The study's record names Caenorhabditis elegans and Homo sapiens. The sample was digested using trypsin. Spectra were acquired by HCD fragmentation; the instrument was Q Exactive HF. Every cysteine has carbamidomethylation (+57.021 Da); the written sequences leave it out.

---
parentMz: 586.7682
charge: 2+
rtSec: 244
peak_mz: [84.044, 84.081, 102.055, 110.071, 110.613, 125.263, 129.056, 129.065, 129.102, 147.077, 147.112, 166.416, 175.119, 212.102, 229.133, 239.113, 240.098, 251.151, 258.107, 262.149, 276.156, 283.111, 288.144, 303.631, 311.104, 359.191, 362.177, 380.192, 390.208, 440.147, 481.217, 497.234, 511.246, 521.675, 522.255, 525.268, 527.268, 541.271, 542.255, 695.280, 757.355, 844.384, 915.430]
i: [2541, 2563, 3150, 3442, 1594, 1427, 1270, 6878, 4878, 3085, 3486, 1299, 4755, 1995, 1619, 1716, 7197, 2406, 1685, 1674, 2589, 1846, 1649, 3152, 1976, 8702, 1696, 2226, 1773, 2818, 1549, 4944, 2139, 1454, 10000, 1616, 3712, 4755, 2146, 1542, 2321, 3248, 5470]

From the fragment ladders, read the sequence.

In neutral form, the 2+ precursor at m/z 586.7682 has a mass of 1171.522 Da.

Here is the y series, read from the C-terminus and starting from water plus a proton (19.018):
y1 175.119: +156.101 = R
y2 262.149: +87.030 = S
y3 390.208: +128.059 = Q
y4 527.268: +137.060 = H
y6 757.355: +230.087 = a gap, perhaps E + T
y7 844.384: +87.029 = S
y8 915.430: +71.046 = A
From the end of the y ladder to the whole peptide (MH+): 257.10 = a gap, perhaps A + W, or C(+57.02) + P, or E + Q

So far the sequence reads [257.10]AS[230.087]HQSR, with masses in place of the unread parts.

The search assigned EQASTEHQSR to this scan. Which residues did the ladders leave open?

Gap 257.10 -> EQ (257.101)
Gap 230.087 -> TE (230.090)
Total: 1171.522 Da calculated, 1171.522 Da from the precursor.

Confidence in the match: very strong, 99%
Assignments: 84.044 immonium E-H2O; 102.055 a1+; 110.071 immonium H; 175.119 y1+; 240.098 b2-H2O+; 258.107 b2+; 262.149 y2+; 390.208 y3+; 522.255 y9++; 527.268 y4+; 757.355 y6+; 844.384 y7+; 915.430 y8+